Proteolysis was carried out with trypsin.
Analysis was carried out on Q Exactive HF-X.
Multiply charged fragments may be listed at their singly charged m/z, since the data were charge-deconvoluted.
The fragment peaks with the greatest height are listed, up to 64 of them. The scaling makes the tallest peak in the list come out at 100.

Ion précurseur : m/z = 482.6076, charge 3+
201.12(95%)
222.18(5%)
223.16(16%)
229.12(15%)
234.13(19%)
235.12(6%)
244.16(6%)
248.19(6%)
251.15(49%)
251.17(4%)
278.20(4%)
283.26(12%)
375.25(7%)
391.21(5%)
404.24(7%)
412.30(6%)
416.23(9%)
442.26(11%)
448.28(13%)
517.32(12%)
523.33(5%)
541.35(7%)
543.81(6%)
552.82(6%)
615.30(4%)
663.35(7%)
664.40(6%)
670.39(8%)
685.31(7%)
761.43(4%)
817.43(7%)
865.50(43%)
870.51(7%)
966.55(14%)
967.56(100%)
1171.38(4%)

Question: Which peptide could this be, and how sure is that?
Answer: DLLHPSLEEEK[+4.0251]K[+4.0251]
Est. probability: 0.99
Next best: none in contention

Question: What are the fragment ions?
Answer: 967.56 (y8), 201.12 (a2), 251.15 (int(LH)), 223.16 (int(LH-CO)), 229.12 (b2), 283.26 (y2), 670.39 (y5), 870.51 (y7), 663.35 (b6), 541.35 (y4), 685.31 (int(PSLEEE)), 543.81 (y9-H2O++), 552.82 (y9++), 412.30 (y3), 235.12 (int(HP)), 391.21 (int(EEK[+4.0251])), 523.33 (y4-H2O)

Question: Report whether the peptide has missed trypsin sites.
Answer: There are none.